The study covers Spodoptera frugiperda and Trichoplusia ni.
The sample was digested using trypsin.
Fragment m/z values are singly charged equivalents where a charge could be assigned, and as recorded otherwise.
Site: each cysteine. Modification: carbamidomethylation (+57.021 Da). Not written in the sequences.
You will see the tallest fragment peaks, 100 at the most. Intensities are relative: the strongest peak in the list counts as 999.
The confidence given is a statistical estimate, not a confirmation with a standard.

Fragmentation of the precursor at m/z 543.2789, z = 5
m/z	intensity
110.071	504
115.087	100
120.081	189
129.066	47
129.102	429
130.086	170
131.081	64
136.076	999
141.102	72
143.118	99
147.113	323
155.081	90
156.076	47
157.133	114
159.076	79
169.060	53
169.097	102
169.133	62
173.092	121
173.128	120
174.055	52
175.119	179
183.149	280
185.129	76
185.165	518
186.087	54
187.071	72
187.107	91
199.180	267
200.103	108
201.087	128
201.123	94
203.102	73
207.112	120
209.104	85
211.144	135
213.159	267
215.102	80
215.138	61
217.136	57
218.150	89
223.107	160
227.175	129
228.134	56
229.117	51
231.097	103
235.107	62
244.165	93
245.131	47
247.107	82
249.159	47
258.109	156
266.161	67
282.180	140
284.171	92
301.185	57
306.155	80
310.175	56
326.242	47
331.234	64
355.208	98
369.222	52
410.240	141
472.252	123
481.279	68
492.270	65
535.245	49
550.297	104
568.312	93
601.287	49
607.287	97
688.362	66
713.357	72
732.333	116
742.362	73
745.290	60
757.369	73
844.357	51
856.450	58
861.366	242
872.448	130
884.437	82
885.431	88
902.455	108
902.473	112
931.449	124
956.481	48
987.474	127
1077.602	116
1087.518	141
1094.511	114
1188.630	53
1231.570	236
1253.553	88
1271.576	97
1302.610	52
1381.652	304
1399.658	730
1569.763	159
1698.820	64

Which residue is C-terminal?
K = lysine.

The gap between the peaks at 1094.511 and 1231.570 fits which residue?
The difference is 137.059, which corresponds to histidine (H), residue mass 137.059.

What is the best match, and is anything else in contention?
VLPIAQASYAEGLPAHYSSQHHAHK, 0.99

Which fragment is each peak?
136.076  imm(Y)
1399.658  y12
185.165  a2
110.071  imm(H)
129.102  y1-H2O
147.113  y1
1381.652  y12-H2O
213.159  b2
1231.570  y10
130.086  y1-NH3
1569.763  y14
258.109  int AEG
410.240  int PIAQ
282.180  int PIA
931.449  y8
1094.511  y9
355.208  y3
607.287  y10-H2O^2+
568.312  int PIAQAS
284.171  y2
885.431  y16^2+
306.155  int PAH
481.279  int PIAQA
266.161  y2-H2O
492.270  y4
1698.820  y15
1302.610  y11

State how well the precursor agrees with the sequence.
The deviation from the calculated m/z of 543.2786 is +0.5 ppm.